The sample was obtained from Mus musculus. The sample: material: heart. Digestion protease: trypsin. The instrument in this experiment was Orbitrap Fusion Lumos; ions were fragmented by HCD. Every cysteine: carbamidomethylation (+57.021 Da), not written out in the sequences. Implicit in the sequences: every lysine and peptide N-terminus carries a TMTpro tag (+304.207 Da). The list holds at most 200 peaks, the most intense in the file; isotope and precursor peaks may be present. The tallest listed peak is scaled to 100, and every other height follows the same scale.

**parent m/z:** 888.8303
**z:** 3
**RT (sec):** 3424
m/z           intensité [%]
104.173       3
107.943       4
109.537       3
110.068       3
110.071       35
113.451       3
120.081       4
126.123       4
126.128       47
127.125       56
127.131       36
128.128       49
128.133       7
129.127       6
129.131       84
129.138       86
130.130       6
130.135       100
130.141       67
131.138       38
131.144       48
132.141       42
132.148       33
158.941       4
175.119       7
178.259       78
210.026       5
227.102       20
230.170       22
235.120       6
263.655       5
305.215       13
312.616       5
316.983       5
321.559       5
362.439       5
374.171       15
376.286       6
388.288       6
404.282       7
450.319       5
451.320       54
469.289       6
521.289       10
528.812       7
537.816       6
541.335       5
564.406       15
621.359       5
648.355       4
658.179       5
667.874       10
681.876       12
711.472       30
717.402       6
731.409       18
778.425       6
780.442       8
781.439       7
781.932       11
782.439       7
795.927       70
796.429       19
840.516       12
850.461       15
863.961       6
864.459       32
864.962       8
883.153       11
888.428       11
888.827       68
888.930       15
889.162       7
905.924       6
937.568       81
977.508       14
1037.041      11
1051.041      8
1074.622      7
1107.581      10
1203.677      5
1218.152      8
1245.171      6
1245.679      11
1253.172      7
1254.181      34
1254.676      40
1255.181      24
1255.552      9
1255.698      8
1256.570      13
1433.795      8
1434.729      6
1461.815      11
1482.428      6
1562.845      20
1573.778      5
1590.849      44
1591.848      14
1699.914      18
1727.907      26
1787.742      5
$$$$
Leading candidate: VSEARPSTMVVEHPEFLK
Match confidence: firm, 99%
PTMs: only the fixed ones; Chemical formula: C107[13C]14H196N26[15N]4O34S; Monoisotopic mass: 2663.4602 Da; Precursor mass error: +3.3 ppm; Cleavages seen: 9 of 17; Organism: Mus musculus; Measured neutral mass: 2663.469 Da
Ion assignments:
ion	m/z
immonium H	110.07
immonium F	120.08
reporter	126.12
reporter	126.13
reporter	127.13
reporter	127.13
reporter	128.13
reporter	128.13
reporter	129.13
reporter	129.13
reporter	129.14
reporter	130.13
reporter	130.14
reporter	130.14
reporter	131.14
reporter	131.14
reporter	132.14
reporter	132.15
PE internal	227.10
HP internal	235.12
tag ion	305.22
PEF internal	374.17
a1	376.29
b1	404.28
y1	451.32
y5++	469.29
y6-H2O++	528.81
y6++	537.82
y2	564.41
b10++	681.88
y3	711.47
b11++	731.41
b12++	795.93
b12++ isotope	796.43
y4	840.52
b13++	864.46
b13++ isotope	864.96
parent-NH3+++	883.15
parent+++	888.83
parent+++ isotope	889.16
y5	937.57
b15++	977.51
b16++	1051.04
y6	1074.62
b17++	1107.58
y7	1203.68
b11	1461.82
a12	1562.85
b12	1590.85
b12 isotope	1591.85
a13	1699.91
b13	1727.91